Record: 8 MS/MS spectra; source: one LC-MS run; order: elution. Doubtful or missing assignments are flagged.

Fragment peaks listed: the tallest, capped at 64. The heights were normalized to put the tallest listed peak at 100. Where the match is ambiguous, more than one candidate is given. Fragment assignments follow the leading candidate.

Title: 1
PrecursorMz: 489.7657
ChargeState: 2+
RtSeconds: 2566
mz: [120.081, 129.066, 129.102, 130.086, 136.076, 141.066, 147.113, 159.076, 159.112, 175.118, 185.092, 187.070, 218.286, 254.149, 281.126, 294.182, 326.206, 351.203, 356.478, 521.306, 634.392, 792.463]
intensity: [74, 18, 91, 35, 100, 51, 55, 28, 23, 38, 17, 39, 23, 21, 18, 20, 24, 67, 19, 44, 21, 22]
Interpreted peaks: {"147.113": "y(1)+", "294.182": "y(2)+", "351.203": "y(3)+", "521.306": "y(5)+", "634.392": "y(6)+", "792.463": "y(8)+", "187.070": "b(2)+", "129.102": "y(1)-H2O+", "130.086": "y(1)-NH3+", "159.076": "a(2)+", "120.081": "immonium F"}
Assignment: ADGTLAVGFK
Probability: 0.99

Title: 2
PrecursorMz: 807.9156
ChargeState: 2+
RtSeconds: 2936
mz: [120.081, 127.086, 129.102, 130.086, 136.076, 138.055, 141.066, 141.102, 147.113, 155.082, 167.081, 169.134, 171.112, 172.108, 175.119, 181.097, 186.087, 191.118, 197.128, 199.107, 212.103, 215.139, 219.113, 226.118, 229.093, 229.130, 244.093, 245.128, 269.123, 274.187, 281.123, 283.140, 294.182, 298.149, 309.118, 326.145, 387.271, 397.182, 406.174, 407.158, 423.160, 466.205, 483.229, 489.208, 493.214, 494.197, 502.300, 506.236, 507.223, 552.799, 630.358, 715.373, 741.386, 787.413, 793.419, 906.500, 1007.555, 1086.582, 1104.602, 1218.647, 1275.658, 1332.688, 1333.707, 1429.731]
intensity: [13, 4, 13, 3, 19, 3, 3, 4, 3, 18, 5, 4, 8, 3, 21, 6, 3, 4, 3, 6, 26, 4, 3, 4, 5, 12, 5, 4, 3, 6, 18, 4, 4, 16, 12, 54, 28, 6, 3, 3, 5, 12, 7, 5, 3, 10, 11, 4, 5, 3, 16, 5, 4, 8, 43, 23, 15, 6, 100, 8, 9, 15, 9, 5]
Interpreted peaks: {"175.119": "y(1)+", "274.187": "y(2)+", "387.271": "y(3)+", "502.300": "y(4)+", "630.358": "y(5)+", "793.419": "y(6)+", "906.500": "y(7)+", "1007.555": "y(8)+", "1104.602": "y(9)+", "1218.647": "y(10)+", "1275.658": "y(11)+", "1332.688": "y(12)+", "1429.731": "y(13)+", "715.373": "y(13)++", "186.087": "b(3)+", "283.140": "b(4)+", "397.182": "b(6)+", "493.214": "b(7)-H2O+", "494.197": "b(7)-NH3+", "127.086": "int(PG-CO)", "155.082": "int(PG)", "171.112": "int(PT-CO)", "181.097": "int(PT-H2O)", "197.128": "int(TL-H2O)", "199.107": "int(PT)", "212.103": "int(NP)", "215.139": "int(TL)", "226.118": "int(GAP)", "229.093": "int(GGN)", "244.093": "int(QD)", "269.123": "int(GNP)", "326.145": "int(PGGN)", "407.158": "int(YQD)", "136.076": "immonium Y"}
Assignment: GGAPGGNPTLYQDLVR
Probability: 0.99

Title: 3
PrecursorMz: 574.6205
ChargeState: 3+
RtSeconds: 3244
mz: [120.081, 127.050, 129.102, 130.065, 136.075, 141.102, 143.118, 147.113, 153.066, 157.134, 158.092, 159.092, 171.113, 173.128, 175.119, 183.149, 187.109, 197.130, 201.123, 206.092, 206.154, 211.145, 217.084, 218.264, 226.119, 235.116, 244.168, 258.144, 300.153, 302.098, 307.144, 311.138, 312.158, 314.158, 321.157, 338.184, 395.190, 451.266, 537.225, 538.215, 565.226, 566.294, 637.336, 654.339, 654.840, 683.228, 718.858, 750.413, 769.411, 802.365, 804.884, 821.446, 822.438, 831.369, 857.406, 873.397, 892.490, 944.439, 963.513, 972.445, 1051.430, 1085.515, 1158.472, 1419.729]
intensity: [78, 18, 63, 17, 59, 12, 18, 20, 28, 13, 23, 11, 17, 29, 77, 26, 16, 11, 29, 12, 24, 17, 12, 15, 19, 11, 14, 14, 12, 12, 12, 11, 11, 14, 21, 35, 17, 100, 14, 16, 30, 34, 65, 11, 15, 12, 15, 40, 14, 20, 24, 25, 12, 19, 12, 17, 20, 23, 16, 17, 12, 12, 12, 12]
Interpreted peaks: {"175.119": "y(1)+", "338.184": "y(2)+", "451.266": "y(3)+", "566.294": "y(4)+", "637.336": "y(5)+", "750.413": "y(6)+", "821.446": "y(7)+", "892.490": "y(8)+", "963.513": "y(9)+", "718.858": "y(14)++", "804.884": "y(16)++", "171.113": "b(2)+", "565.226": "b(6)+", "972.445": "b(11)+", "1085.515": "b(12)+", "158.092": "y(1)-NH3+", "321.157": "y(2)-NH3+", "143.118": "a(2)+", "258.144": "a(3)+", "537.225": "a(6)+", "944.439": "a(11)+", "226.119": "int(GAP)", "300.153": "int(LAD)", "136.075": "immonium Y"}
Assignment: IGDEGAPPAAALADIYR, carrying a sodium ion in place of a proton (+21.982 Da) at an undetermined site
Probability: 0.90

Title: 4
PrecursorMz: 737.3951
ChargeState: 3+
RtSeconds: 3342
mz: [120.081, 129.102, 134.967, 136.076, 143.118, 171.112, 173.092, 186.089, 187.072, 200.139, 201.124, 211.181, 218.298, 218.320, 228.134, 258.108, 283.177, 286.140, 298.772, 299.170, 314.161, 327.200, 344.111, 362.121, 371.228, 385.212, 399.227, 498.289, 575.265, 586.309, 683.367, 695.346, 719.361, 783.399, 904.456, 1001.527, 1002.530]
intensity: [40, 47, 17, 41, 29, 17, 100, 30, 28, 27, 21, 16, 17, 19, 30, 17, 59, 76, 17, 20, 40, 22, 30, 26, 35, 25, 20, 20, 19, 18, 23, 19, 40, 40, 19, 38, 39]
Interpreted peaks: {"719.361": "y(8)+", "904.456": "y(10)+", "1001.527": "y(11)+", "171.112": "b(2)+", "286.140": "b(3)+", "399.227": "b(4)+", "498.289": "b(5)+", "683.367": "b(7)+", "201.124": "y(2)-H2O+", "143.118": "a(2)+", "371.228": "a(4)+", "283.177": "int(PGK)", "299.170": "int(ANI)", "1002.530": "y(11)+ 13C"}
Assignment: LGDLVANIQVGEPGKPGTSTGLS
Probability: 0.45
Other contenders: LGDLVANLQVGEPGKPGTSTGLS (0.45)
Mass alone cannot separate the I and L versions.

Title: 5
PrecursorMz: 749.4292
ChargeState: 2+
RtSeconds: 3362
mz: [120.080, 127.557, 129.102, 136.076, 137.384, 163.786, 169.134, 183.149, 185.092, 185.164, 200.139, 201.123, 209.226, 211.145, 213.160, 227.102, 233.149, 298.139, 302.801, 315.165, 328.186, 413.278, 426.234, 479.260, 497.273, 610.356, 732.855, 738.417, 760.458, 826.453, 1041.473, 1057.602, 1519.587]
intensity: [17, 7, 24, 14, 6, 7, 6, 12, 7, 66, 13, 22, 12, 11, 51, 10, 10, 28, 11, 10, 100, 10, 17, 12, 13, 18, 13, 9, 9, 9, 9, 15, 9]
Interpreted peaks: {"233.149": "y(2)+", "760.458": "y(8)+", "1057.602": "y(11)+", "213.160": "b(2)+", "328.186": "b(3)+", "738.417": "b(7)+", "185.164": "a(2)+", "183.149": "int(IP-CO)", "200.139": "int(AK)", "211.145": "int(IP)", "227.102": "int(PE)", "298.139": "int(PEA)", "426.234": "int(PEAK)", "497.273": "int(PEAKA)", "610.356": "int(PEAKAL)"}
Assignment: IVDIPEAKALGASTL
Probability: 0.70
Other contenders: something unlisted (0.30)

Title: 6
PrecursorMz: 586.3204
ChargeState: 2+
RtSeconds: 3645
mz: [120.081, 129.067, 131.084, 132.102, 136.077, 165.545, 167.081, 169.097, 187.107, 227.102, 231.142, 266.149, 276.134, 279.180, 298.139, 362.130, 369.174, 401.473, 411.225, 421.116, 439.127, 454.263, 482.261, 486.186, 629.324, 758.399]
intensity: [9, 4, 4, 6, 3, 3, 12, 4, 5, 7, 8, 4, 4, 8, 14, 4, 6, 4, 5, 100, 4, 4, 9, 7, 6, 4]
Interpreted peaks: {"169.097": "b(2)+", "298.139": "b(3)+", "369.174": "b(4)+", "482.261": "b(5)+", "629.324": "b(6)+", "454.263": "y(5)-H2O+", "411.225": "int(PEAL)", "120.081": "immonium F"}
Assignment: APEALFAPSVLG
Probability: 0.80
Other contenders: something unlisted (0.20)

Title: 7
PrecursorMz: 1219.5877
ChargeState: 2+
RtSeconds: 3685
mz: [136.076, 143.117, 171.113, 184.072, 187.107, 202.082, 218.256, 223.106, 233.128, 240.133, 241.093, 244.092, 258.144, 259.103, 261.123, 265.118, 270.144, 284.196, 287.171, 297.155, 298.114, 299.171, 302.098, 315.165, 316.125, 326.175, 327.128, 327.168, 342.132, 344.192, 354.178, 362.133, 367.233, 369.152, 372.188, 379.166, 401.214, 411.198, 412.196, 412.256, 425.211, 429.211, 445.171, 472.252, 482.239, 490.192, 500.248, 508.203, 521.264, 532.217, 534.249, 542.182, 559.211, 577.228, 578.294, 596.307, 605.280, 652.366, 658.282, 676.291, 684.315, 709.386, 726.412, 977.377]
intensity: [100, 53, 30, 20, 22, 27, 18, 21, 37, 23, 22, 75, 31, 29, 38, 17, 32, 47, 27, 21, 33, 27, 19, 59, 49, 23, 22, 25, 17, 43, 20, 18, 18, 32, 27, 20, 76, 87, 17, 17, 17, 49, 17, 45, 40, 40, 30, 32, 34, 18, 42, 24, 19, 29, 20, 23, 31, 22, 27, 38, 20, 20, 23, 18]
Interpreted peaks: {"534.249": "y(7)+", "605.280": "y(8)+", "244.092": "b(3)+", "508.203": "b(5)+", "258.144": "y(3)-H2O+", "490.192": "b(5)-H2O+", "577.228": "b(6)-H2O+", "676.291": "b(7)-H2O+", "977.377": "b(10)-H2O+", "184.072": "int(GGS-H2O)", "202.082": "int(GGS)", "259.103": "int(GGGS)", "284.196": "int(GLL)", "297.155": "int(LSN-H2O)", "299.171": "int(NLA)", "302.098": "int(DEG)", "315.165": "int(LSN)", "136.076": "immonium Y"}
Assignment: AGDYTSVDEGIGAGLLSNLAGGGSGIS
Probability: 0.60
Other contenders: something unlisted (0.40)

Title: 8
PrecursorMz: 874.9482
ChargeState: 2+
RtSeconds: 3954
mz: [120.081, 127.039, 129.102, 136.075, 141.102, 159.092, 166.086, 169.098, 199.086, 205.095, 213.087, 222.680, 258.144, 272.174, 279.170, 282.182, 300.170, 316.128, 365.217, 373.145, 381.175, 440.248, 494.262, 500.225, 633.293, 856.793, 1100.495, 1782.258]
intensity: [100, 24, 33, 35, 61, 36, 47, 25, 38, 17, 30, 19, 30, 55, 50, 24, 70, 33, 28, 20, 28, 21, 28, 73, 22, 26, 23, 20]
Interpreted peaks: {"166.086": "y(1)+", "279.170": "y(2)+", "300.170": "b(2)+", "633.293": "b(5)+", "1100.495": "b(10)+", "272.174": "a(2)+", "258.144": "int(TGV)", "282.182": "int(PAL)", "381.175": "int(PDPA)", "440.248": "int(PALTG)", "494.262": "int(PDPAL)", "120.081": "immonium F", "159.092": "immonium W"}
Assignment: IWEGFSPDPALTGVLF
Probability: 0.90

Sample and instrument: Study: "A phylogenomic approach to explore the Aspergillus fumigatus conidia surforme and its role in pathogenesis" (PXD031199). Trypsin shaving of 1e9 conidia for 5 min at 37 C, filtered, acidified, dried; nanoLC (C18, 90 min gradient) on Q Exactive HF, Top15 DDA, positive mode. Recorded for this sample: material: conidial surface peptides (trypsin shaving); medium: potato dextrose agar. Proteins were proteolysed with trypsin. The instrument was Q Exactive HF.